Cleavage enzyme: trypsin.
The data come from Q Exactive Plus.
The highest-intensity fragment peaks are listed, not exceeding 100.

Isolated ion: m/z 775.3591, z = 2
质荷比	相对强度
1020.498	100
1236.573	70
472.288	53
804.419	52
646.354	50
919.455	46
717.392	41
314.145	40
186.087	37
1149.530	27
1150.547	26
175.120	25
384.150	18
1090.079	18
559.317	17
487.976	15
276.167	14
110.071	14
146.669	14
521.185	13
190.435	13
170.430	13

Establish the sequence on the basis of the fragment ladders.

The precursor m/z of 775.3591 at charge 2+ translates to a neutral mass of 1548.704 Da.

We read the y series from the C-terminus, starting from water plus a proton (19.018):
y1 175.120: +156.102 = R
y2 276.167: +101.047 = T
y4 472.288: +196.121 = a gap that may be P + V (this step gives no order)
y5 559.317: +87.029 = S
y6 646.354: +87.037 = S
y7 717.392: +71.038 = A
y8 804.419: +87.027 = S
y9 919.455: +115.036 = D
y10 1020.498: +101.043 = T
y11 1149.530: +129.032 = E
y12 1236.573: +87.043 = S
Gap from the last y ion to MH+: 313.14 = an unread stretch

Stepping through the b ions from the N-terminus, beginning from a proton (1.007):
b2 186.087: +185.080 = a gap that may be A + N, or G + Q (this step gives no order)
b3 314.145: +128.058 = Q

Partial sequence: [185.080]QSETDSASS[196.121]TR.

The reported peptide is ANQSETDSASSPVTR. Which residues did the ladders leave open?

185.080 = AN (calculated 185.080)
196.121 = PV (calculated 196.121)
Total: 1548.702 Da calculated, 1548.704 Da from the precursor.

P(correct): 99%
Ion assignments: 1020.498 = y10; 1236.573 = y12; 472.288 = y4; 804.419 = y8; 646.354 = y6; 919.455 = y9; 717.392 = y7; 314.145 = b3; 186.087 = b2; 1149.530 = y11; 175.120 = y1; 384.150 = b4-NH3; 559.317 = y5; 276.167 = y2